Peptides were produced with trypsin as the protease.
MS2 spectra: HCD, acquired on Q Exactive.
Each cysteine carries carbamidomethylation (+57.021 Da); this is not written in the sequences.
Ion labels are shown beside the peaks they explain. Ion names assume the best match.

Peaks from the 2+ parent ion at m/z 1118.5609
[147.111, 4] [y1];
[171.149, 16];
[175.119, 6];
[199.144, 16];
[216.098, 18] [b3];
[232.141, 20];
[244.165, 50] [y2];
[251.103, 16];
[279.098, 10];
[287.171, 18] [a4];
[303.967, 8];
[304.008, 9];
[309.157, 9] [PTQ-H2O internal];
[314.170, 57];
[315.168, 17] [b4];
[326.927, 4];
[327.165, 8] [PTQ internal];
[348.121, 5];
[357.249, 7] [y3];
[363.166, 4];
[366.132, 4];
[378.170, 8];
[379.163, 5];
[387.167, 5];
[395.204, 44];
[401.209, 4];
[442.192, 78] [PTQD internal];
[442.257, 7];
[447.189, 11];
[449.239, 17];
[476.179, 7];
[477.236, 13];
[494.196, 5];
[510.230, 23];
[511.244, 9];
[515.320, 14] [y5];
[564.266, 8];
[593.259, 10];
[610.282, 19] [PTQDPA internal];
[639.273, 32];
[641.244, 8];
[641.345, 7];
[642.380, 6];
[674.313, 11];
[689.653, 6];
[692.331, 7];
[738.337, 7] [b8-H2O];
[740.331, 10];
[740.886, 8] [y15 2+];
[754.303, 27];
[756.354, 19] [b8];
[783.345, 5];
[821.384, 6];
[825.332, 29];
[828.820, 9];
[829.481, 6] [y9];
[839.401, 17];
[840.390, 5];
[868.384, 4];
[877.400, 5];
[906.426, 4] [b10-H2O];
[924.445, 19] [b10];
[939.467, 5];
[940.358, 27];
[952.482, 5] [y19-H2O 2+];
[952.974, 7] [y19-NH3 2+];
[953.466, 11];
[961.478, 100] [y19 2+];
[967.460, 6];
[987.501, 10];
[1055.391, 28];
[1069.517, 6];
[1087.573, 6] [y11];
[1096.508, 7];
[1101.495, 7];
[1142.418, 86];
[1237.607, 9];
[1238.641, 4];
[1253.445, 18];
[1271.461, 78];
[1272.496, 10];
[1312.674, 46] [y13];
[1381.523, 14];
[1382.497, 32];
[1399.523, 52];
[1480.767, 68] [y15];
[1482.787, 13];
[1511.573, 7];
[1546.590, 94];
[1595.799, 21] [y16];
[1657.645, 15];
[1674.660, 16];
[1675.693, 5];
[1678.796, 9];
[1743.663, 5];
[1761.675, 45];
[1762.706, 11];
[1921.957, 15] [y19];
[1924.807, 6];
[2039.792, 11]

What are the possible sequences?
TGGVPTQDPAPQEETGGVSALPK
Certainty: almost certain, 99%
Alternative assignments: nothing close
Apparently also in the isolation window: VVDYSQFQESDDADEDYGR (2+), giving y1 175.119, b2 199.144, y2 232.141, b3 314.170, y3 395.204, b4 477.236, y4 510.230, b5 564.266, y5 639.273, b6 692.331, y6 754.303, b7 839.401, b8 967.460, y9 1055.391, y10 1142.418, y11 1271.461, y12 1399.523, y13 1546.590, y14 1674.660